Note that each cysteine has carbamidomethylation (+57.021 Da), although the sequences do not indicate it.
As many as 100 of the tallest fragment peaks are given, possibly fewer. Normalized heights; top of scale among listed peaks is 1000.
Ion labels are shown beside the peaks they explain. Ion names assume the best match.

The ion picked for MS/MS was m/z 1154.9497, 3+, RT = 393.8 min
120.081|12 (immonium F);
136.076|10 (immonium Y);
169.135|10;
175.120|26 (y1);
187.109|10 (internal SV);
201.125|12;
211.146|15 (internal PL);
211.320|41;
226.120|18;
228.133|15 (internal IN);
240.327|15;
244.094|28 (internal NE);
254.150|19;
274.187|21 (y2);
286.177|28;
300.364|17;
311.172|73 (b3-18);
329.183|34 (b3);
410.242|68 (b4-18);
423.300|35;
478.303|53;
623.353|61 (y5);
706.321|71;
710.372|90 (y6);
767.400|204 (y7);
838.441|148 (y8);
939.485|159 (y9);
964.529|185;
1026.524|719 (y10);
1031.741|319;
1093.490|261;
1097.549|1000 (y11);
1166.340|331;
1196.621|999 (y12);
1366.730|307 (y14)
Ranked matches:
1) IQSVPLVIGQFMELINANEGIVASTAGSSYVVR | probable
Modifications: none
Elemental formula: C154H252N40O48S
Mass error: +1.3 ppm
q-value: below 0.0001
Order taken from the database: I1-S3, V4-E19, G20-I21, S29-V31

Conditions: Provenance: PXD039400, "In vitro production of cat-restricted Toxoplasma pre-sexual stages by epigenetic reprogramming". Organisms in this study: Homo sapiens and Toxoplasma gondii RH. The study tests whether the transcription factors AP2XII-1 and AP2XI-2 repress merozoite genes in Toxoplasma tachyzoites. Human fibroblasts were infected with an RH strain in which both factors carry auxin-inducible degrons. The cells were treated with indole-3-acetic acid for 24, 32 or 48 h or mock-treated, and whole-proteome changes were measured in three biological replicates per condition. Recorded for this sample: strain: RH AP2XII-1 mAID / AP2XI-2 mAID; material: infected human foreskin fibroblast cells; genotype: AP2XII-1 and AP2XI-2 conditional double knockdown (auxin-inducible degron); treatment: indole-3-acetic acid (AP2 depletion); time: 48 h; medium: DMEM with 10% fetal bovine serum. Digested with trypsin. Note that the instrument was Q Exactive HF.